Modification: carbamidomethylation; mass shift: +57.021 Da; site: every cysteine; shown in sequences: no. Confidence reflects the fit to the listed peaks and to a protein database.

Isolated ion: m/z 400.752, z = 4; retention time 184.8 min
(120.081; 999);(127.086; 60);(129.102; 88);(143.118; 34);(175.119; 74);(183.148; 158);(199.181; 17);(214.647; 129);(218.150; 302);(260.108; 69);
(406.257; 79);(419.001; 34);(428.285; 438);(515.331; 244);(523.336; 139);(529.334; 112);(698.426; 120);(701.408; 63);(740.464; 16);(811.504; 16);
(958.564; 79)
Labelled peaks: 218.150 (y2), 428.285 (y4), 214.647 (y4^2), 529.334 (y5), 129.102 (b2^2), 740.464 (b7), 811.504 (b8), 406.257 (b8^2), 958.564 (b9), 120.081 (imm(F))
Possible peptides:
* KKADALLAFLTPIAK (prob. 0.99)
Modified residues: none
Formula: C76H130N18O19
Theoretical neutral mass: 1598.9760 Da
Explained intensity: 69%
Backbone bonds with an ion: 7 of 14
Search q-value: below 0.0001
Source protein: 3-methylmercaptopropionyl-CoA dehydrogenase (PP_0368, Q88QW6)
Position in protein: 384-398
Protein's organism: Pseudomonas putida
Measured neutral mass: 1598.979 Da

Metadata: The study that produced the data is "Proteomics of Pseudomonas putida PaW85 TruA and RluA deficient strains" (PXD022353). Sample: Pseudomonas putida KT2440. Sample details: strain: PaW85 (KT2440 isogenic); material: whole cells; genotype: rluA deletion; medium: M9 glucose + casamino acids; time: mid-log phase. Cleavage enzyme: trypsin. Analysis was carried out on LTQ Orbitrap XL.